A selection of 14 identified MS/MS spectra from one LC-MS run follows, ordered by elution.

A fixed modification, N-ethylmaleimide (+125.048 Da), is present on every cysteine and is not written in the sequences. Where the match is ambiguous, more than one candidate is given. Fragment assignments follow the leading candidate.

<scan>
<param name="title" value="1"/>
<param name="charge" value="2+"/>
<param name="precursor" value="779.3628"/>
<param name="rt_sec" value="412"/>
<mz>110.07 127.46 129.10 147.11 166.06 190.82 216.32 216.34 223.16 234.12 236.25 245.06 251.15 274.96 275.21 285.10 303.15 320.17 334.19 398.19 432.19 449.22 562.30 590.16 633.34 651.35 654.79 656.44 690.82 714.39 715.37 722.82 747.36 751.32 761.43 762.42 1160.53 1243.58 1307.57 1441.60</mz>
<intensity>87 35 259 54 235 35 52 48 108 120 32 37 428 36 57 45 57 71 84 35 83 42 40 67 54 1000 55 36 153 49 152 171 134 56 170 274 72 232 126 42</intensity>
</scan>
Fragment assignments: 110.07 -> imm(H), 129.10 -> y(1)-H2O, 147.11 -> y(1), 223.16 -> a(2), 251.15 -> b(2), 275.21 -> y(2), 334.19 -> b(3)-CH4SO, 398.19 -> b(3), 690.82 -> y(12)-CH4SO++, 722.82 -> y(12)++, 747.36 -> prec-CH4SO++, 1160.53 -> y(10), 1243.58 -> y(11)-CH4SO, 1307.57 -> y(11)
Best match: IHM[+15.9949]GNCAENTAKK
Confidence in the match: fairly confident
Other candidates: none

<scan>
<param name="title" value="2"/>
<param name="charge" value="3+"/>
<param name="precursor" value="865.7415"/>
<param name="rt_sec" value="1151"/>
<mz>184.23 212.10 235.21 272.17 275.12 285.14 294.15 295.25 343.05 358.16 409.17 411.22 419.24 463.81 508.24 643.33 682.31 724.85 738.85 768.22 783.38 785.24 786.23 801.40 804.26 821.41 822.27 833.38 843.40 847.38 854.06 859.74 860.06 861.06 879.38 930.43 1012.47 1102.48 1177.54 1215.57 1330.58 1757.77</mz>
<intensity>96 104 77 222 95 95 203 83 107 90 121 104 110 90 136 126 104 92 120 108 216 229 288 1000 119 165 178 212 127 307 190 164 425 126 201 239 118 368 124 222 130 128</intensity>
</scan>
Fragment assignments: 212.10 -> internal PN, 272.17 -> y(2), 275.12 -> internal HH, 285.14 -> internal HF, 358.16 -> internal EDL, 411.22 -> b(7)-NH3++, 419.24 -> y(3), 643.33 -> y(5), 682.31 -> b(12)-NH3++, 738.85 -> b(13)-NH3++, 821.41 -> b(7)-NH3, 833.38 -> b(15)++, 843.40 -> y(7), 859.74 -> prec-H2O+++, 860.06 -> prec-NH3+++, 879.38 -> y(16)++, 930.43 -> y(8), 1102.48 -> y(10), 1177.54 -> y(21)++, 1215.57 -> y(11), 1330.58 -> y(12), 1757.77 -> y(16)
Best match: QLHGHHKPNSEDLGDSAESHFPR
Confidence in the match: fairly confident
Other candidates: none

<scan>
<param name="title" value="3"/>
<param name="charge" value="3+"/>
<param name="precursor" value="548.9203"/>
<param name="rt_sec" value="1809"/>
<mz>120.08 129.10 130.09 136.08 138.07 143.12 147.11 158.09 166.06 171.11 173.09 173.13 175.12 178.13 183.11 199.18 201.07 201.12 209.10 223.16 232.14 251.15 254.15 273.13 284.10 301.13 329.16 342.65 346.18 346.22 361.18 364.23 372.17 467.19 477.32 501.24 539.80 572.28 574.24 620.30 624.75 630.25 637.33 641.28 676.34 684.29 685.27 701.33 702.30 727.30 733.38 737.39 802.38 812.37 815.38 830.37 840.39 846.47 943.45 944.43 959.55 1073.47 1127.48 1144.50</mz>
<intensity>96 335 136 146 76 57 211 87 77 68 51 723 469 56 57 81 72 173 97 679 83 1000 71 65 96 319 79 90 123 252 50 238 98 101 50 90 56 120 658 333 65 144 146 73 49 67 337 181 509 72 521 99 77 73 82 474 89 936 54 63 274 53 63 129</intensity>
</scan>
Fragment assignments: 136.08 -> imm(Y), 158.09 -> y(1)-NH3, 173.13 -> a(2), 175.12 -> y(1), 183.11 -> b(2)-H2O, 201.12 -> b(2), 209.10 -> internal HA, 232.14 -> y(2), 273.13 -> internal YH-CO, 301.13 -> internal YH, 329.16 -> y(3)-NH3, 346.18 -> y(3), 372.17 -> internal YHA, 467.19 -> internal HAEE, 501.24 -> b(4), 572.28 -> b(5), 574.24 -> y(4), 641.28 -> y(10)++, 685.27 -> y(5)-NH3, 701.33 -> b(6), 702.30 -> y(5), 727.30 -> b(12)-NH3++, 802.38 -> a(7), 815.38 -> y(6), 830.37 -> b(7), 943.45 -> b(8), 944.43 -> y(7), 1073.47 -> y(8), 1127.48 -> y(9)-NH3, 1144.50 -> y(9)
Best match: TVYHAEEIQCNGR
Confidence in the match: confident
Other candidates: none
Probably co-isolated: HLIIGVSSDR (2+), giving 251.15 -> b(2), 364.23 -> b(3), 477.32 -> b(4), 620.30 -> y(6), 733.38 -> y(7), 846.47 -> y(8), 959.55 -> y(9)

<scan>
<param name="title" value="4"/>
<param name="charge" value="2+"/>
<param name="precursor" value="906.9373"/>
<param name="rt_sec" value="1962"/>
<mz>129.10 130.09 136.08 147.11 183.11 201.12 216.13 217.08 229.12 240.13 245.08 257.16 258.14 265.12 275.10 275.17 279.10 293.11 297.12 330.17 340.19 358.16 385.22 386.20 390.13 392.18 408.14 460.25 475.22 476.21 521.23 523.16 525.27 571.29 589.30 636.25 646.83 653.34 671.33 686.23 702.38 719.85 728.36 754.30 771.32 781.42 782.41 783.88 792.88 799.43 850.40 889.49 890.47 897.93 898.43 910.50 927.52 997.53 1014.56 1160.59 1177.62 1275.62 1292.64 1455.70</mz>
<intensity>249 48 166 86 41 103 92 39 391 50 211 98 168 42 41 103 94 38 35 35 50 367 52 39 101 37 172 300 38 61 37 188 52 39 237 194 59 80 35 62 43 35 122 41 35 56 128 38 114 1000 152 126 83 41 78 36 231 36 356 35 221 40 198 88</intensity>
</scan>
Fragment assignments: 129.10 -> y(1)-H2O, 130.09 -> y(1)-NH3, 136.08 -> imm(Y), 147.11 -> y(1), 201.12 -> a(2), 216.13 -> internal SK, 217.08 -> internal DE-CO, 229.12 -> b(2), 245.08 -> internal DE, 257.16 -> y(2)-H2O, 258.14 -> y(2)-NH3, 265.12 -> internal EY-CO, 275.10 -> internal EY-H2O, 275.17 -> y(2), 279.10 -> internal YD, 293.11 -> internal EY, 330.17 -> a(3), 340.19 -> internal PIE, 358.16 -> b(3), 385.22 -> y(3)-H2O, 386.20 -> y(3)-NH3, 390.13 -> internal DEY-H2O, 408.14 -> internal DEY, 460.25 -> y(4), 521.23 -> b(4), 523.16 -> internal DEYD, 571.29 -> y(5)-H2O, 589.30 -> y(5), 636.25 -> b(5), 646.83 -> y(11)++, 702.38 -> y(6), 719.85 -> y(12)-NH3++, 728.36 -> y(12)++, 781.42 -> y(7)-H2O, 782.41 -> y(7)-NH3, 783.88 -> y(13)-H2O++, 792.88 -> y(13)++, 799.43 -> y(7), 850.40 -> y(14)++, 897.93 -> prec-H2O++, 898.43 -> prec-NH3++, 910.50 -> y(8)-NH3, 927.52 -> y(8), 997.53 -> y(9)-NH3, 1014.56 -> y(9), 1160.59 -> y(10)-NH3, 1177.62 -> y(10), 1275.62 -> y(11)-NH3, 1292.64 -> y(11), 1455.70 -> y(12)
Best match: IDEYDYSKPIEGQQK
Confidence in the match: confident
Other candidates: none

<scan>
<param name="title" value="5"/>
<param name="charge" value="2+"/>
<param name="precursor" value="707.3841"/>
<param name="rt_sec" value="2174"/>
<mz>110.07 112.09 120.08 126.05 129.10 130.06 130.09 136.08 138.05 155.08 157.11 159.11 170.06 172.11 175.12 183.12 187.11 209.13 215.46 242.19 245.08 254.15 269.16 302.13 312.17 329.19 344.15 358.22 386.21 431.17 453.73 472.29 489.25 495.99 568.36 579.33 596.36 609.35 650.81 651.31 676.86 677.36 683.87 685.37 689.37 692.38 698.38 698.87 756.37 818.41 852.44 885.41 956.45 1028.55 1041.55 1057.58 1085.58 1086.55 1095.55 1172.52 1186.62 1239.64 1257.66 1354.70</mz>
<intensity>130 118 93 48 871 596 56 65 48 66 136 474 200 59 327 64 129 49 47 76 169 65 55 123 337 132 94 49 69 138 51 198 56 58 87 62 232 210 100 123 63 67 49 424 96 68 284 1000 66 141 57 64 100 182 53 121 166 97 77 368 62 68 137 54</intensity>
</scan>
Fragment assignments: 112.09 -> imm(R-NH3), 120.08 -> imm(F), 157.11 -> y(1)-H2O, 175.12 -> y(1), 312.17 -> y(3)-NH3, 329.19 -> y(3), 358.22 -> a(4), 386.21 -> b(4), 568.36 -> a(6), 579.33 -> b(6)-NH3, 596.36 -> b(6), 698.38 -> prec-H2O++, 698.87 -> prec-NH3++, 818.41 -> y(8), 1028.55 -> y(10), 1085.58 -> b(11), 1186.62 -> y(12), 1239.64 -> b(13), 1257.66 -> y(13)
Best match: RASAPLPGFSTPGR
Confidence in the match: fairly confident
Other candidates: none
Probably co-isolated: IKSEAEFEFASR (2+), giving 242.19 -> b(2), 756.37 -> y(6), 885.41 -> y(7), 956.45 -> y(8), 1172.52 -> y(10)

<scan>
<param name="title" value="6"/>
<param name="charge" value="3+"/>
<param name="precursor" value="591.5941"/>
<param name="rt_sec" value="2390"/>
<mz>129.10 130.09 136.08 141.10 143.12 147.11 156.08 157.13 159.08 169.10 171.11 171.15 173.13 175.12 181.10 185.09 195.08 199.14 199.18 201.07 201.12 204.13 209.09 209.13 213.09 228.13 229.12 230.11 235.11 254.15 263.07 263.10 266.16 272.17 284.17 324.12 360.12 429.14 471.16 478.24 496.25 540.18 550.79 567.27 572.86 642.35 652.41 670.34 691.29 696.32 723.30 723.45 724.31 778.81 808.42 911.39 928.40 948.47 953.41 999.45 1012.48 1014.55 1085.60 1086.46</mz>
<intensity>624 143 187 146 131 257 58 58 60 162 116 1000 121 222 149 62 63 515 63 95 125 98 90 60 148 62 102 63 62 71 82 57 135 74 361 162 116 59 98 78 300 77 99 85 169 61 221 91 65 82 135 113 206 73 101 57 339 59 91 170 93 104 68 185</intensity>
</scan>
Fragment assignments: 129.10 -> y(1)-H2O, 130.09 -> y(1)-NH3, 147.11 -> y(1), 159.08 -> internal SA, 171.15 -> a(2), 185.09 -> internal PD-CO, 199.14 -> b(2), 201.12 -> internal VE-CO, 213.09 -> internal PD, 229.12 -> internal VE, 263.07 -> internal DM[+15.9949], 266.16 -> y(2)-H2O, 284.17 -> y(2), 360.12 -> internal PDM[+15.9949], 478.24 -> y(4)-H2O, 496.25 -> y(4), 691.29 -> y(12)-CH4SO++, 723.30 -> y(12)++, 724.31 -> y(5), 778.81 -> y(13)-H2O++, 928.40 -> y(7), 1086.46 -> y(9)
Best match: VVEPDM[+15.9949]SAGFCPDHK
Confidence in the match: confident
Other candidates: none

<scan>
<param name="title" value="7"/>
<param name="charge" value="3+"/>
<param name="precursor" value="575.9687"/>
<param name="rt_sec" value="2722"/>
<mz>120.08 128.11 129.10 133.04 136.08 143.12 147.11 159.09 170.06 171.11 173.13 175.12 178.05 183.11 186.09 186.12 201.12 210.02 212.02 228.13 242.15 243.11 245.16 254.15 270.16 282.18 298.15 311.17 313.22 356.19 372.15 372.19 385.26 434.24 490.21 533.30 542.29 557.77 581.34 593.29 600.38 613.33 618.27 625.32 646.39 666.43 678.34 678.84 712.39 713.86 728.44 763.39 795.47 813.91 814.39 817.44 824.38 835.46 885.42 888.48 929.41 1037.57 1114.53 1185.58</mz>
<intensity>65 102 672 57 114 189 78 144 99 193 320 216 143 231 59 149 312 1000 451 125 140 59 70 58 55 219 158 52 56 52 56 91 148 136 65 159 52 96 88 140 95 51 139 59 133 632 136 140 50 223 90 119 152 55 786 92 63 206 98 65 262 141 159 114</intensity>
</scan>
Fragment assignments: 173.13 -> a(2), 175.12 -> y(1), 183.11 -> b(2)-H2O, 201.12 -> b(2), 228.13 -> internal VAG, 242.15 -> internal AGL, 282.18 -> b(3)-H2O, 490.21 -> y(3), 557.77 -> y(9)++, 593.29 -> y(10)++, 618.27 -> y(4), 678.34 -> y(12)++, 678.84 -> y(12)++ isotope, 713.86 -> y(13)++, 763.39 -> y(14)++, 813.91 -> y(15)++, 814.39 -> y(6), 929.41 -> y(7), 1114.53 -> y(9), 1185.58 -> y(10)
Best match: VTVAGLAGKDPVQCSR
Confidence in the match: confident
Other candidates: none

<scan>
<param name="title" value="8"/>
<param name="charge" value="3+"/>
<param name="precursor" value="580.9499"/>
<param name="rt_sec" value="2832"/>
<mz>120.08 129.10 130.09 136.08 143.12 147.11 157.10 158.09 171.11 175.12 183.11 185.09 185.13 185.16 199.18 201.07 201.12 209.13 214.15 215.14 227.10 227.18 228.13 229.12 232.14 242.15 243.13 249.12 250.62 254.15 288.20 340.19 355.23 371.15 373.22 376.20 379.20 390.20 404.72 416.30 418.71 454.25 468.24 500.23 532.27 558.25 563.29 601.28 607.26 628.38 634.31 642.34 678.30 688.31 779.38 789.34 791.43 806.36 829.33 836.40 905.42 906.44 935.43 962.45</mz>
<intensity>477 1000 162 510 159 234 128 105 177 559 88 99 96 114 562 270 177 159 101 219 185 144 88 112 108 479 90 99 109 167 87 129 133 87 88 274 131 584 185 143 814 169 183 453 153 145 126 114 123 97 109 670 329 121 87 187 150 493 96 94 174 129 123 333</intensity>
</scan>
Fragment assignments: 120.08 -> imm(F), 158.09 -> y(1)-NH3, 175.12 -> y(1), 232.14 -> y(2), 379.20 -> y(3), 390.20 -> b(6)++, 418.71 -> b(7)++, 468.24 -> b(8)++, 532.27 -> b(9)++, 607.26 -> y(4), 642.34 -> b(5), 678.30 -> y(5), 779.38 -> b(6), 789.34 -> y(6)-NH3, 806.36 -> y(6), 836.40 -> b(7), 905.42 -> y(7), 962.45 -> y(8)
Best match: RLWADHGVQACFGR
Confidence in the match: confident
Other candidates: none

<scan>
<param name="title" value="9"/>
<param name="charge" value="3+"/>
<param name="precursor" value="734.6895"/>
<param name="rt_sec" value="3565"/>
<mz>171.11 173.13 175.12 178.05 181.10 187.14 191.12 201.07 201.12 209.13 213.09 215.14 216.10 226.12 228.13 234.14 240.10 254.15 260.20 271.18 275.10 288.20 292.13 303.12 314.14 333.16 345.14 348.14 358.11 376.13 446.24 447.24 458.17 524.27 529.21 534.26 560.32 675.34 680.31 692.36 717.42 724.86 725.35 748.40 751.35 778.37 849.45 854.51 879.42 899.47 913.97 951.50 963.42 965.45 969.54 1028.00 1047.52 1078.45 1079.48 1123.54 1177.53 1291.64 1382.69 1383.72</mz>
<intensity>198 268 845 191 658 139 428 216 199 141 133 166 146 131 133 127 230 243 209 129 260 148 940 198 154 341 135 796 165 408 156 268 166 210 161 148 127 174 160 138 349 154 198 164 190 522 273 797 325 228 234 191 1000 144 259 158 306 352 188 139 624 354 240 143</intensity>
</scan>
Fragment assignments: 187.14 -> y(3)++, 260.20 -> y(2), 348.14 -> a(2), 376.13 -> b(2), 529.21 -> internal GCKD, 748.40 -> y(13)++, 849.45 -> y(15)++, 854.51 -> y(8), 913.97 -> y(16)++, 963.42 -> b(16)-NH3++, 969.54 -> y(9), 1028.00 -> y(17)++
Best match: FCETTIGCKDPAQGQLLK
Confidence in the match: confident
Other candidates: none
Probably co-isolated: YQVDPDACFSAK (2+), giving 292.13 -> b(2), 680.31 -> y(5), 751.35 -> y(6), 1078.45 -> y(9), 1177.53 -> y(10)

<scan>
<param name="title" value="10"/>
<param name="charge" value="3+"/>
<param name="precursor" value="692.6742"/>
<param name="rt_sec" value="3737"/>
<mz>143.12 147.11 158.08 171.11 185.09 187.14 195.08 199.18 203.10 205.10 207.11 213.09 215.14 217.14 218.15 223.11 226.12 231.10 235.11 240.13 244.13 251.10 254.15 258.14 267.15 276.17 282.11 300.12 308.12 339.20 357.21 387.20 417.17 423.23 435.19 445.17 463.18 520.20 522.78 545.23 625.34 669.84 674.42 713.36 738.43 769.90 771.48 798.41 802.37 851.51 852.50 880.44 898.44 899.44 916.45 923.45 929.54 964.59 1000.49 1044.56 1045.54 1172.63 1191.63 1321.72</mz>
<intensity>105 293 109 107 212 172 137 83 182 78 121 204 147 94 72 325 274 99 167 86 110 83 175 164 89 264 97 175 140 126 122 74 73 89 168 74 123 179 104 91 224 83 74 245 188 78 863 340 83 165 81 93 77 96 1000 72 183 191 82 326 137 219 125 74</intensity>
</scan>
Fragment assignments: 147.11 -> y(1), 203.10 -> a(2), 213.09 -> b(2)-H2O, 231.10 -> b(2), 258.14 -> y(2)-H2O, 300.12 -> b(3)-H2O, 308.12 -> internal SYG, 423.23 -> y(3), 463.18 -> b(4)-H2O, 520.20 -> b(5)-H2O, 522.78 -> y(9)++, 545.23 -> internal PGNFE, 669.84 -> y(11)++, 713.36 -> y(12)++, 769.90 -> y(13)++, 798.41 -> y(14)++, 802.37 -> y(7)-NH3, 898.44 -> y(8)-H2O, 916.45 -> y(8), 923.45 -> y(16)++, 1044.56 -> y(9), 1191.63 -> y(10)
Best match: ETSYGLSFFKPQPGNFEK
Confidence in the match: confident
Other candidates: none

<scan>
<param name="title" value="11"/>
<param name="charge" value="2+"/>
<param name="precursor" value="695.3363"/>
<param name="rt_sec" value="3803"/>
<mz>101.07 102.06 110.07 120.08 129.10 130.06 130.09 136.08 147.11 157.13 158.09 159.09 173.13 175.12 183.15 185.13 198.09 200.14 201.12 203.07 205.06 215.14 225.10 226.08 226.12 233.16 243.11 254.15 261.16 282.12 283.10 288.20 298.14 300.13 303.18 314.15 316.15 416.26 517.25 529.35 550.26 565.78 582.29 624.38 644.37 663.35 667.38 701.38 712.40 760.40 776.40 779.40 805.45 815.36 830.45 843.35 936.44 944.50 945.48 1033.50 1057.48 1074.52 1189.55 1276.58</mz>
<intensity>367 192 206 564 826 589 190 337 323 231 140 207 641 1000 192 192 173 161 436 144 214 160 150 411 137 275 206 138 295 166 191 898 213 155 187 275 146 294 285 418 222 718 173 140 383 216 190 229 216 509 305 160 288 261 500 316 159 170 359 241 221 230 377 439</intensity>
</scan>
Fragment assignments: 101.07 -> imm(Q), 102.06 -> imm(E), 158.09 -> y(1)-NH3, 159.09 -> imm(W), 173.13 -> a(2), 175.12 -> y(1), 201.12 -> b(2), 298.14 -> b(3)-H2O, 303.18 -> y(2), 316.15 -> b(3), 416.26 -> y(3), 529.35 -> y(4), 644.37 -> y(5), 830.45 -> y(6), 945.48 -> y(7), 1074.52 -> y(8), 1189.55 -> y(9), 1276.58 -> y(10)
Best match: ISDEDWDIIQR
Confidence in the match: confident
Other candidates: none

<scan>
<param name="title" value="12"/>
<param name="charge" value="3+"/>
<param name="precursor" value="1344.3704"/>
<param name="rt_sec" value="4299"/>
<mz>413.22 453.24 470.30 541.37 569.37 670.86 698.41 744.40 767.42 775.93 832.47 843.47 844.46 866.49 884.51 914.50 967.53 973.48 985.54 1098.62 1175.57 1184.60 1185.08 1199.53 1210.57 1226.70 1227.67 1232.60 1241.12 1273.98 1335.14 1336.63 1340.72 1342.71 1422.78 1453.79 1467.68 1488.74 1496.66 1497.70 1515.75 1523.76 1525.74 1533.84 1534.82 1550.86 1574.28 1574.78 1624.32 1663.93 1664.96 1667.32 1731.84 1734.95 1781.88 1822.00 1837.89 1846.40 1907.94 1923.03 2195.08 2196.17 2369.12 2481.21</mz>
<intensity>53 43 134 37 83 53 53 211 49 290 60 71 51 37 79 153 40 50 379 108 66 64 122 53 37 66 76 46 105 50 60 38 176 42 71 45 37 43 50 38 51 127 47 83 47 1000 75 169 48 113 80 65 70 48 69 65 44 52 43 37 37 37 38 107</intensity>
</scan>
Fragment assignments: 413.22 -> y(7)-H2O++, 453.24 -> internal PINQ, 470.30 -> b(4), 541.37 -> a(5), 569.37 -> b(5), 670.86 -> y(12)++, 698.41 -> b(6), 744.40 -> y(6), 767.42 -> b(7)-H2O, 775.93 -> y(14)++, 832.47 -> y(15)++, 843.47 -> y(7), 866.49 -> b(8)-H2O, 884.51 -> b(8), 914.50 -> y(8), 967.53 -> b(9)-H2O, 985.54 -> b(9), 1098.62 -> y(10), 1175.57 -> b(21)-H2O++, 1184.60 -> b(21)++, 1226.70 -> y(11), 1232.60 -> b(22)-NH3++, 1241.12 -> b(22)++, 1340.72 -> y(12), 1453.79 -> y(13), 1523.76 -> b(27)++, 1533.84 -> y(14)-NH3, 1550.86 -> y(14), 1574.28 -> y(28)++, 1574.78 -> y(28)++ isotope, 1663.93 -> y(15), 1667.32 -> y(30)++, 1731.84 -> y(31)++, 1734.95 -> y(16), 1822.00 -> y(17), 1907.94 -> b(16), 1923.03 -> y(18), 2481.21 -> b(22)
Best match: VLKEVESVTPEHCIFASNTSALPINQIAAVSQRPEK
Confidence in the match: confident
Other candidates: none

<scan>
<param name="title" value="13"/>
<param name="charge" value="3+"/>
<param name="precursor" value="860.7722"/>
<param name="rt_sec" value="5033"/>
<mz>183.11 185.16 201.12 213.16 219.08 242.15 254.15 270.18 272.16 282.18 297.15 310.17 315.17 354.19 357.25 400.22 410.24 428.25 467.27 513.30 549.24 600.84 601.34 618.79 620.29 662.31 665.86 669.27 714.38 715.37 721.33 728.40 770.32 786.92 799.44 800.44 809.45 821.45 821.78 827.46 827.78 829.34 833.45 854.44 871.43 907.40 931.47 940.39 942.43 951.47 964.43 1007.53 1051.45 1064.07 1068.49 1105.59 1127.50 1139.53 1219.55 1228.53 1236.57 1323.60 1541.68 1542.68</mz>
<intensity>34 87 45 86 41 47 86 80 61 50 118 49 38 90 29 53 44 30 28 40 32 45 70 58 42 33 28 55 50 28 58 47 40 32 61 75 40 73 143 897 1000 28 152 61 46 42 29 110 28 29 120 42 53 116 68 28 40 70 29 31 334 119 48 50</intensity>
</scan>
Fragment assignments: 183.11 -> b(2)-H2O, 201.12 -> b(2), 254.15 -> b(3)-H2O, 270.18 -> internal GVI, 272.16 -> b(3), 297.15 -> internal PAQ, 310.17 -> y(2), 315.17 -> internal SAGV, 400.22 -> internal SALQ, 410.24 -> internal PAQL, 513.30 -> b(5), 618.79 -> y(10)++, 662.31 -> y(11)++, 669.27 -> y(4), 728.40 -> b(8), 770.32 -> y(5), 809.45 -> b(9)-H2O, 827.46 -> b(9), 1051.45 -> y(8)-NH3, 1068.49 -> y(8), 1139.53 -> y(9), 1219.55 -> y(10)-NH3, 1236.57 -> y(10), 1323.60 -> y(11), 1541.68 -> y(13), 1542.68 -> y(13) isotope
Best match: ISALQSAGVIVSMSPAQLGTCMYK
Confidence in the match: fairly confident
Other candidates: none

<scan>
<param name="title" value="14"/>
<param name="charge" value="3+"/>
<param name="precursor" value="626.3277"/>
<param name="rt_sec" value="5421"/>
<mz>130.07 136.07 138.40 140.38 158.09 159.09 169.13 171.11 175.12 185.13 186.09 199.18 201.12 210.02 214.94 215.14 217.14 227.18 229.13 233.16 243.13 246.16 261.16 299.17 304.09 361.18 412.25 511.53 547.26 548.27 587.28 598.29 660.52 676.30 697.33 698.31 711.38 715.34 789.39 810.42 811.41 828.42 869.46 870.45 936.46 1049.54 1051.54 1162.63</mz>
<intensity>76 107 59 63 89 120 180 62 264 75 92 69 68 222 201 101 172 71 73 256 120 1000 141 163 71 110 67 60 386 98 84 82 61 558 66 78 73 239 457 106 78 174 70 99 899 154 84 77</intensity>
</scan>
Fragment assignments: 158.09 -> y(1)-NH3, 159.09 -> imm(W), 171.11 -> internal LG, 175.12 -> y(1), 186.09 -> internal GQ, 199.18 -> internal LI-CO, 215.14 -> internal LE-CO, 217.14 -> a(2), 227.18 -> internal LI, 229.13 -> y(2)-NH3, 233.16 -> internal IF-CO, 243.13 -> internal LE, 246.16 -> y(2), 261.16 -> internal IF, 299.17 -> internal LGQ, 304.09 -> internal MGD, 361.18 -> y(3), 412.25 -> internal LGQL, 547.26 -> y(4), 587.28 -> b(6), 676.30 -> y(5), 697.33 -> b(7)-H2O, 698.31 -> b(7)-NH3, 715.34 -> b(7), 789.39 -> y(6), 810.42 -> b(8)-H2O, 811.41 -> b(8)-NH3, 828.42 -> b(8), 936.46 -> y(7), 1049.54 -> y(8), 1162.63 -> y(9)
Best match: LMGDLGQLIFLEWDAR
Confidence in the match: confident
Other candidates: none

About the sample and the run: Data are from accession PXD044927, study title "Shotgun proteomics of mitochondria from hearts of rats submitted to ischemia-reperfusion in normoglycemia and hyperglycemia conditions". The specimen is from Rattus norvegicus. Sample conditions: material: cardiac mitochondria; treatment: ex vivo ischemia-reperfusion; medium: hyperglycemic Krebs-Henseleit buffer. Proteolytic enzyme: trypsin. Instrument: Q Exactive HF.